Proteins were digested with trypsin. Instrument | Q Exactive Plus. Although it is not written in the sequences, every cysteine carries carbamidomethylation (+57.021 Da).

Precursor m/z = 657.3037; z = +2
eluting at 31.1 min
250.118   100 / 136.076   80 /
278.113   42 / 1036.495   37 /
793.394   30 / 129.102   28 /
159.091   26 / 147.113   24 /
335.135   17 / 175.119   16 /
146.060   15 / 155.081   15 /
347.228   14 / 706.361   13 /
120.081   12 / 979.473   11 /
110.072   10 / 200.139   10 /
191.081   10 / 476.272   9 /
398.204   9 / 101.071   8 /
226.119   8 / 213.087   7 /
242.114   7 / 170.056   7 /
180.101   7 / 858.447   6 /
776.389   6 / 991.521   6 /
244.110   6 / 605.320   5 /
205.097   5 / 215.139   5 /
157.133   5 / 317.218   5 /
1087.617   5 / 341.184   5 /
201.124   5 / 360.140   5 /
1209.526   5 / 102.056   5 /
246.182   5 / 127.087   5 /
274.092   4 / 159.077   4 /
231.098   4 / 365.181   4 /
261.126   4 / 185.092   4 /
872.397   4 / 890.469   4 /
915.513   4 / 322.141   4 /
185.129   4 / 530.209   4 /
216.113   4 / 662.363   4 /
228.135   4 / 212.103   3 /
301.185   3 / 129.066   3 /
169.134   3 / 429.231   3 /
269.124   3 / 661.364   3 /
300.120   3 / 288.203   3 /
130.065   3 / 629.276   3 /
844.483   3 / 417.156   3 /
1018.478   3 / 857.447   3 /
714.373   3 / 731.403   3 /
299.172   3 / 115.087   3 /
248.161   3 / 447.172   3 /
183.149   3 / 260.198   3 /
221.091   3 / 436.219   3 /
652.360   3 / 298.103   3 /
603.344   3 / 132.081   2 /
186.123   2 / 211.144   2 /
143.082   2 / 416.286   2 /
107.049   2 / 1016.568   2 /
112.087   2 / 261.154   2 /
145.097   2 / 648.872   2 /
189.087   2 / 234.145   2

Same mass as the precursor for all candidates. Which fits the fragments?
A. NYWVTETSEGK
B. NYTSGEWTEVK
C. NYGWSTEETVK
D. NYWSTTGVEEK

C. Count the b and y ions that match: 3 for A, 6 for B, 11 for C and 3 for D.

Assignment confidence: 99%
Peaks accounted for:
ion	m/z
y(1)+	147.113
y(2)+	246.182
y(3)+	347.228
y(4)+	476.272
y(5)+	605.320
y(6)+	706.361
y(7)+	793.394
y(8)+	979.473
y(9)+	1036.495
b(2)+	278.113
b(3)+	335.135
y(1)-H2O+	129.102
y(9)-H2O+	1018.478
a(2)+	250.118
int. ST	189.087
int. TV	201.124
int. TE-H2O	213.087
int. GW-CO	216.113
int. YG	221.091
int. TE	231.098
int. GW	244.110
int. TEE	360.140
int. STEE	447.172
imm. E	102.056
imm. Y	136.076
imm. W	159.091
Looks chimeric with: QVATALQNLQTK/2 at m/z 657.87, with b(2)+ 228.135, y(2)+ 248.161, b(3)+ 299.172, y(5)+ 603.344, y(6)+ 731.403, y(7)+ 844.483, y(9)+ 1016.568, y(10)+ 1087.617